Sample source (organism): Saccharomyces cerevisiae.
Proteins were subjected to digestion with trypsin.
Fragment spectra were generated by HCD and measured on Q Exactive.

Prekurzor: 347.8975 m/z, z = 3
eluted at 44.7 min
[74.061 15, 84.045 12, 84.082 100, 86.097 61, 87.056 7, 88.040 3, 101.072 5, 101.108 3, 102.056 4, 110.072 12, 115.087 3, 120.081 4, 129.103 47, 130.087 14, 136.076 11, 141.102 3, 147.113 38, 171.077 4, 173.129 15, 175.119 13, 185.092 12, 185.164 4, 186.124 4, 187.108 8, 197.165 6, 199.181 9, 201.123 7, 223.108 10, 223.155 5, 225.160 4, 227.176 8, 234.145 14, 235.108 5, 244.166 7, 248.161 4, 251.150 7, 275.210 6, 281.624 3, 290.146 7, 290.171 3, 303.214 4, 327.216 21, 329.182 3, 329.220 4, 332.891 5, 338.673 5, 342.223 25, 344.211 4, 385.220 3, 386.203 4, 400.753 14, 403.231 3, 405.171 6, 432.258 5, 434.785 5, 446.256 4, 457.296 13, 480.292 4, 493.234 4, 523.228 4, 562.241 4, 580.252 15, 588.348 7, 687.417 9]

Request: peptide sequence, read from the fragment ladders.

Neutral mass 1040.671 Da (precursor m/z 347.8975, 3+).

For the y series, read from the C-terminus and start from water plus a proton (19.018):
y1 147.113: +128.095 = K
y3 403.231: +256.118 = tentatively Q + Q
y4 588.348: +185.117 = K(+57.02)
y5 687.417: +99.069 = V
Gap from the last y ion to MH+: 354.26 = a gap of unknown composition

So far the sequence reads {354.26}VK[Carbamidomethyl]{256.118}K, with masses in place of the unread parts.

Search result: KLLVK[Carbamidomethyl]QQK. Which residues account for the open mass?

KLL accounts for the 354.26 gap (calc. 354.263).
QQ accounts for the 256.118 gap (calc. 256.117).
The peptide's calculated mass is 1040.671 Da.

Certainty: 0.90
Identified fragments: 74.061 is y1²⁺, 84.045 is immonium Q-NH3, 84.082 is immonium K-NH3, 86.097 is immonium L/I, 101.072 is immonium Q, 101.108 is a1, 129.103 is y1-H2O, 130.087 is y1-NH3, 147.113 is y1, 225.160 is b2-NH3, 342.223 is parent-NH3³⁺, 344.211 is y5²⁺, 385.220 is y3-H2O, 386.203 is y3-NH3, 400.753 is y6²⁺, 403.231 is y3, 457.296 is y7²⁺, 588.348 is y4, 687.417 is y5